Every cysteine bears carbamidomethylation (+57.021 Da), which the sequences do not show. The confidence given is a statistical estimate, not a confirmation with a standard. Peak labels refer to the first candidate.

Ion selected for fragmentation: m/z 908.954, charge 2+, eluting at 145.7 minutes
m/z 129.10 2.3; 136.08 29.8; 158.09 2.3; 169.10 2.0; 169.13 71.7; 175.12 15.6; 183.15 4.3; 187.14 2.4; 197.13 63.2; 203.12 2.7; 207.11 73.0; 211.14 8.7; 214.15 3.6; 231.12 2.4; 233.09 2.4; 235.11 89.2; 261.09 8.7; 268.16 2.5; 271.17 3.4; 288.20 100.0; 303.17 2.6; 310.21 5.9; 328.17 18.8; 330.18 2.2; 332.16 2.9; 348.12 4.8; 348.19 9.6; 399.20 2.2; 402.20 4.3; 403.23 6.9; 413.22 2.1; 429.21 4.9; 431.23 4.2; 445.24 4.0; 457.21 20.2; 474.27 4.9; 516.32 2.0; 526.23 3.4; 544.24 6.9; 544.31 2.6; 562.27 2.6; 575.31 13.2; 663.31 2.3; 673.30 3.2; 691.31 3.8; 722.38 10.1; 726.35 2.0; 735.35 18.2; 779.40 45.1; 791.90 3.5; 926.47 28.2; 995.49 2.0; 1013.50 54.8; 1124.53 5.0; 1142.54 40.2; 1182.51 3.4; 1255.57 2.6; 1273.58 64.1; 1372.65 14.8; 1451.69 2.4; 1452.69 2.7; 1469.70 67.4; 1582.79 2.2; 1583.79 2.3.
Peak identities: 175.12: y1 +R, 288.20: y2 +L, 403.23: y3 +D, 474.27: y4 +A, 575.31: y5 +T, 722.38: y6 +F, 779.40: y7 +G, 926.47: y8 +F, 1013.50: y9 +S, 1142.54: y10 +E, 1273.58: y11 +M, 1372.65: y12 +V, 1469.70: y13 +P, 735.35: y13++, 1582.79: y14 +L, 791.90: y14++, 235.11: b2 +AY, 348.19: b3 +L, 445.24: b4 +P, 544.31: b5 +V, 158.09: y1-NH3, 271.17: y2-NH3, 995.49: y9-H2O, 1124.53: y10-H2O, 1255.57: y11-H2O, 1451.69: y13-H2O, 1452.69: y13-NH3, 726.35: y13-H2O++, 330.18: b3-H2O, 207.11: a2, 516.32: a5, 169.13: internal-PV-CO, 183.15: internal-LP-CO, 197.13: internal-PV, 203.12: internal-VM-CO, 211.14: internal-LP, 231.12: internal-VM, 233.09: internal-ME-CO, 261.09: internal-ME, 310.21: internal-LPV, 328.17: internal-PVM, 348.12: internal-MES, 457.21: internal-PVME, 544.24: internal-PVMES, 691.31: internal-PVMESF, 136.08: Y immonium, 1583.79: y14 isotope
Assignment: AYLPVMESFGFTADLR, probability 99%
PTMs: none
Elemental formula: C84H125N19O24S
Monoisotopic mass: 1815.8866 Da
Matched intensity: 95%
Cleavages seen: 14 of 15
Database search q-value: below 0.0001
Order not shown by the fragments: A1-Y2

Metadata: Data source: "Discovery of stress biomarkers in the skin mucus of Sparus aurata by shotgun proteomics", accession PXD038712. The sample comes from Sparus aurata. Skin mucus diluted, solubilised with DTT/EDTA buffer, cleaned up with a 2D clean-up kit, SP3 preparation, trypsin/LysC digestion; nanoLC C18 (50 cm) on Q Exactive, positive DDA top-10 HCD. Conditions of this sample: material: skin mucus; treatment: hypoxia. Proteolysis: trypsin. Data were collected on Q Exactive.